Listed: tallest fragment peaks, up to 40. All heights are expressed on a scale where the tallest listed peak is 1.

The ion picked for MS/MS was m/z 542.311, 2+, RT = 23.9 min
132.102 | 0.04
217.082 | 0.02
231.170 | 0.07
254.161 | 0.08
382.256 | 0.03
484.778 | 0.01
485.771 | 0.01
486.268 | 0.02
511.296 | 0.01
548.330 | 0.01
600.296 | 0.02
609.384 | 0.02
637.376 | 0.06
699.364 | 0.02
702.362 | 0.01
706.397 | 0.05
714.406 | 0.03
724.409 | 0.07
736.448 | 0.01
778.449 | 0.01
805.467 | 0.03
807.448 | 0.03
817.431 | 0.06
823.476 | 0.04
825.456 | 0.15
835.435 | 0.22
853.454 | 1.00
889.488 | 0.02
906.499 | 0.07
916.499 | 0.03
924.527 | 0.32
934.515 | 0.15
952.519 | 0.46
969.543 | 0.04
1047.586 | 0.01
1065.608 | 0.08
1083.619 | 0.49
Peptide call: RPKPSASEVL (confident, 99%)
Theoretical neutral mass: 1082.6084 Da
Share of listed intensity explained: 85%
Precursor neutral mass: 1082.607 Da
Assigned peaks:
ion	m/z
b8	853.454
parent	1083.619
b9	952.519
a9	924.527
b8-H2O	835.435
a8	825.456
b9-H2O	934.515
b2	254.161
y2	231.170
b7	724.409
b6	637.376
b7-H2O	706.397
y1	132.102
b3	382.256
internal SE	217.082
a6	609.384
y7	702.362
b5-H2O	548.330

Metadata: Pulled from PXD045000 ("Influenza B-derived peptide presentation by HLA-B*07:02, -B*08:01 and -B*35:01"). The sample derives from Homo sapiens. Sample details: strain: C1R.B*07:02; material: B-lymphoblastoid cells; genotype: transfected with HLA-B*07:02; treatment: uninfected; extract: HLA class I peptides immunopurified with W6/32 antibody; fraction: pool 2. Protease: none. Tandem mass spectra were obtained on Q Exactive.